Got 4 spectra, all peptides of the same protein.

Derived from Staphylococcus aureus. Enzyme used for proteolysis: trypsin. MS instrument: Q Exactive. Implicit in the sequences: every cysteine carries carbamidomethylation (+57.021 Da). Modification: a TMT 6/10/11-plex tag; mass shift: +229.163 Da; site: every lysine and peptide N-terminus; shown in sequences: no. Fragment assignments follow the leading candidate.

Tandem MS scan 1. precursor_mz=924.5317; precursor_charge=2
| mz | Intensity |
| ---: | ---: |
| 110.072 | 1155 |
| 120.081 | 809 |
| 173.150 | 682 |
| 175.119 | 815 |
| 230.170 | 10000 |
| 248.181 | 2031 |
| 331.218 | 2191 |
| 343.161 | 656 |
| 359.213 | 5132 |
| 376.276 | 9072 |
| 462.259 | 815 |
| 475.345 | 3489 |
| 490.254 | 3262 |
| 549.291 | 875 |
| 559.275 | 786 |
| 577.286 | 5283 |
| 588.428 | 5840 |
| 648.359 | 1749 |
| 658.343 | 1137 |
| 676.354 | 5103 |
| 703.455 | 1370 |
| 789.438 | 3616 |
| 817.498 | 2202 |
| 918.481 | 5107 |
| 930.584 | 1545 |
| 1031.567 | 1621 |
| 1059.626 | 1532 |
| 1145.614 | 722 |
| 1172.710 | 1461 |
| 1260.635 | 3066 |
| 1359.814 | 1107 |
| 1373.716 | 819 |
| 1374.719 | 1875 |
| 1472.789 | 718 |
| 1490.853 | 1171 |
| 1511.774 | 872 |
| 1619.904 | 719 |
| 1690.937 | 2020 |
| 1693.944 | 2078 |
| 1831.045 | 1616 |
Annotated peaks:
m/z 376.276: y1
m/z 475.345: y2
m/z 588.428: y3
m/z 703.455: y4
m/z 817.498: y5
m/z 930.584: y6
m/z 1059.626: y7
m/z 1172.710: y8
m/z 359.213: b1
m/z 490.254: b2
m/z 577.286: b3
m/z 676.354: b4
m/z 789.438: b5
m/z 918.481: b6
m/z 1031.567: b7
m/z 1145.614: b8
m/z 1260.635: b9
m/z 1373.716: b10
m/z 1472.789: b11
m/z 559.275: b3-H2O
m/z 658.343: b4-H2O
m/z 331.218: a1
m/z 462.259: a2
m/z 549.291: a3
m/z 648.359: a4
m/z 343.161: internal-LND
m/z 230.170: cleaved tag
Best hit: EMSVLELNDLVK
Chance of being right: 99%

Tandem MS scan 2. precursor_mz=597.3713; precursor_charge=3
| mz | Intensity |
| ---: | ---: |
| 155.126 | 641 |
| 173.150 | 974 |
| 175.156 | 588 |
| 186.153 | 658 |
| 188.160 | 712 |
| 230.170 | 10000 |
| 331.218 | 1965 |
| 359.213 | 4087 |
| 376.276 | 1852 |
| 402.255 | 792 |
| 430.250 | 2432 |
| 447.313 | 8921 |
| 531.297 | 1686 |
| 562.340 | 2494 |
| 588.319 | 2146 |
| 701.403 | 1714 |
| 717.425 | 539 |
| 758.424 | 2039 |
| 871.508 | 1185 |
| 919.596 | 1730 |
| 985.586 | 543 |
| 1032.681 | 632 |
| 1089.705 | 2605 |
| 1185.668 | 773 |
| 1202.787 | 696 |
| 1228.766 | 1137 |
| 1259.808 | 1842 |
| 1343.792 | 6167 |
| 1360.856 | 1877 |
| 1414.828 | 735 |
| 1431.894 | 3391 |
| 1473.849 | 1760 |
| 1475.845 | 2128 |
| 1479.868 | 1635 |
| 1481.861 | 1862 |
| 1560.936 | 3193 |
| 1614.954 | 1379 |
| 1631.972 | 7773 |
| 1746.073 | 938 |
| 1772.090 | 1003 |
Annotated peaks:
m/z 376.276: y1
m/z 447.313: y2
m/z 562.340: y3
m/z 919.596: y4
m/z 1032.681: y5
m/z 1089.705: y6
m/z 1202.787: y7
m/z 1259.808: y8
m/z 1360.856: y9
m/z 1431.894: y10
m/z 359.213: b1
m/z 430.250: b2
m/z 531.297: b3
m/z 588.319: b4
m/z 701.403: b5
m/z 758.424: b6
m/z 871.508: b7
m/z 1228.766: b8
m/z 1343.792: b9
m/z 1414.828: b10
m/z 331.218: a1
m/z 402.255: a2
m/z 230.170: cleaved tag
Best hit: EATGLGLKDAK
Chance of being right: 99%

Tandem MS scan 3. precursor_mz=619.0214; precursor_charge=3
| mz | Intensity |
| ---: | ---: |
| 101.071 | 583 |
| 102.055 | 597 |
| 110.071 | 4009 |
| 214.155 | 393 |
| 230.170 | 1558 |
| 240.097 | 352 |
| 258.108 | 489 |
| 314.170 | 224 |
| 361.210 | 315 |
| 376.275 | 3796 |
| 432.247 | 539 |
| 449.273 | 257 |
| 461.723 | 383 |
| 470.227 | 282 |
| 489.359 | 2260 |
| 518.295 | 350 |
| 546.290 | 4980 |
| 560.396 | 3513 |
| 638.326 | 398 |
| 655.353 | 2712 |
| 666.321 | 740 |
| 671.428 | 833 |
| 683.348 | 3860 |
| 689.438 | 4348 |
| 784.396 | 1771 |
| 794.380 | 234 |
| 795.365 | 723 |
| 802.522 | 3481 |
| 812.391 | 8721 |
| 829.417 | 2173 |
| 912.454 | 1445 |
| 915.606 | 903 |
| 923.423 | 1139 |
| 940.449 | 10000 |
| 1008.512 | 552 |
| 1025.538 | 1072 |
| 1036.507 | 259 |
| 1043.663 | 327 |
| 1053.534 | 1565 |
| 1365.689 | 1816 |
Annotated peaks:
m/z 376.275: y1
m/z 489.359: y2
m/z 560.396: y3
m/z 689.438: y4
m/z 802.522: y5
m/z 915.606: y6
m/z 1043.663: y7
m/z 361.210: b1
m/z 432.247: b2
m/z 546.290: b3
m/z 683.348: b4
m/z 812.391: b5
m/z 940.449: b6
m/z 1053.534: b7
m/z 671.428: y4-H2O
m/z 666.321: b4-NH3
m/z 794.380: b5-H2O
m/z 795.365: b5-NH3
m/z 923.423: b6-NH3
m/z 461.723: b6-H2O(2+)
m/z 1036.507: b7-NH3
m/z 518.295: a3
m/z 655.353: a4
m/z 784.396: a5
m/z 912.454: a6
m/z 1025.538: a7
m/z 240.097: internal-EQ-H2O
m/z 258.108: internal-EQ
m/z 314.170: internal-IEA
m/z 101.071: Imm-Q
m/z 102.055: Imm-E
m/z 110.071: Imm-H
m/z 230.170: cleaved tag
Best hit: MANHEQIIEAIK
Chance of being right: 99%

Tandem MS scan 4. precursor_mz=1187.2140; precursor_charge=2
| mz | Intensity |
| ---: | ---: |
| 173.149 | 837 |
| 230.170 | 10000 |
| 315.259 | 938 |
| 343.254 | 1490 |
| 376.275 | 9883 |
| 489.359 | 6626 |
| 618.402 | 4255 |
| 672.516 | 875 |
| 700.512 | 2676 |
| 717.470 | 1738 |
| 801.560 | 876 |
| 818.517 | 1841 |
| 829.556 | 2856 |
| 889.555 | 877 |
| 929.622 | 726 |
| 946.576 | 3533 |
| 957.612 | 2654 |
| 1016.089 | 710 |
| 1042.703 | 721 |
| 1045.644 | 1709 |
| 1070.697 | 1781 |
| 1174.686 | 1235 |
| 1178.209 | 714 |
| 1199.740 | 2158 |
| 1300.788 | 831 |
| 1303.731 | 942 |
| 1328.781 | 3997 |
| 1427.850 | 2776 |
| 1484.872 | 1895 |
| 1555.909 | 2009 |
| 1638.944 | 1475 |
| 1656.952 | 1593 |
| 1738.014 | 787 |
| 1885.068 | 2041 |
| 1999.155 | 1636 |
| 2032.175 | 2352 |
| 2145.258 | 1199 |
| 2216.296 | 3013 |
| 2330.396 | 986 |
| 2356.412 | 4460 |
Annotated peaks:
m/z 376.275: y1
m/z 489.359: y2
m/z 618.402: y3
m/z 717.470: y4
m/z 818.517: y5
m/z 889.555: y6
m/z 946.576: y7
m/z 1045.644: y8
m/z 1174.686: y9
m/z 1303.731: y10
m/z 1016.089: y14(2+)
m/z 343.254: b1
m/z 700.512: b2
m/z 829.556: b3
m/z 957.612: b4
m/z 1070.697: b5
m/z 1199.740: b6
m/z 1328.781: b7
m/z 1427.850: b8
m/z 1484.872: b9
m/z 1555.909: b10
m/z 1656.952: b11
m/z 1885.068: b13
m/z 1638.944: b11-H2O
m/z 1738.014: b12-H2O
m/z 315.259: a1
m/z 672.516: a2
m/z 801.560: a3
m/z 929.622: a4
m/z 1042.703: a5
m/z 1300.788: a7
m/z 1178.209: prec-H2O(2+)
m/z 230.170: cleaved tag
Best hit: LKEQLEEVGATVELK
Chance of being right: 99%

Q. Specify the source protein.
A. Large ribosomal subunit protein bL12 (rplL, P66061).

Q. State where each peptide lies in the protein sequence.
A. MANHEQIIEAIK (1-12), EMSVLELNDLVK (13-24), EATGLGLKDAK (76-86), LKEQLEEVGATVELK (108-122).

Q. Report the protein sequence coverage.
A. 41%, that is 50 of 122 residues.